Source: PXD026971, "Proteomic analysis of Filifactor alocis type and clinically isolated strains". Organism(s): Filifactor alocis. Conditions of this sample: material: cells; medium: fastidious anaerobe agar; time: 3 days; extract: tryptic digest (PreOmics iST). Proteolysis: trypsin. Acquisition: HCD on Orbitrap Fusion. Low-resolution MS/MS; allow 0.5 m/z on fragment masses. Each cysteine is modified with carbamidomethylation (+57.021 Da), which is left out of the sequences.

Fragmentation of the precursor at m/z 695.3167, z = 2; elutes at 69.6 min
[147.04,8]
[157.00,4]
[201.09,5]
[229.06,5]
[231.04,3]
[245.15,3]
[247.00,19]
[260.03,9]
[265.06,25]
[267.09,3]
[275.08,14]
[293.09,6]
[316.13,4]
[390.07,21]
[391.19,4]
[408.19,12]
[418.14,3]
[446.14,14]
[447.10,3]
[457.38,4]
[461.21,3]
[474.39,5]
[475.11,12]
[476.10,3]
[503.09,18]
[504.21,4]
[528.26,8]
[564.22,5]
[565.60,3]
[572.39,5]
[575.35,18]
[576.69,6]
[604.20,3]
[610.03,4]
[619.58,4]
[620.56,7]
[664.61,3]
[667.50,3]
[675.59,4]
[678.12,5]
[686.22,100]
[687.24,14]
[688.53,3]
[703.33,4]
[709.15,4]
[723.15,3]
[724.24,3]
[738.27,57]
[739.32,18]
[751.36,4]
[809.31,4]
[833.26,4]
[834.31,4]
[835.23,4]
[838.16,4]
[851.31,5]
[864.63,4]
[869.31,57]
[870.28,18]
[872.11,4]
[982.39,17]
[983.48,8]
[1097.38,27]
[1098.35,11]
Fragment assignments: 147.04 -> y1+; 260.03 -> y2+; 446.14 -> y4+; 575.35 -> y5+; 738.27 -> y6+; 869.31 -> y7+; 982.39 -> y8+; 1097.38 -> y9+; 293.09 -> b2+; 408.19 -> b3+; 851.31 -> y7-H2O+; 275.08 -> b2-H2O+; 390.07 -> b3-H2O+; 503.09 -> b4-H2O+; 265.06 -> a2+; 686.22 -> prec-H2O++; 391.19 -> b3-H2O+ isotope; 447.10 -> y4+ isotope; 504.21 -> b4-H2O+ isotope; 739.32 -> y6+ isotope; 870.28 -> y7+ isotope; 983.48 -> y8+ isotope; 1098.35 -> y9+ isotope
Top candidate: EYDLMYEGEIK (99%)
Modifications: none; Elemental formula: C62H92N12O22S; Precursor mass error: +1.3 ppm; Bonds covered: 8 of 10; Source protein: Modulator of DNA gyrase family protein (HMPREF0389_01309, D6GT71); Species: Filifactor alocis; Residues the ladder does not order: E1-Y2, G8-E9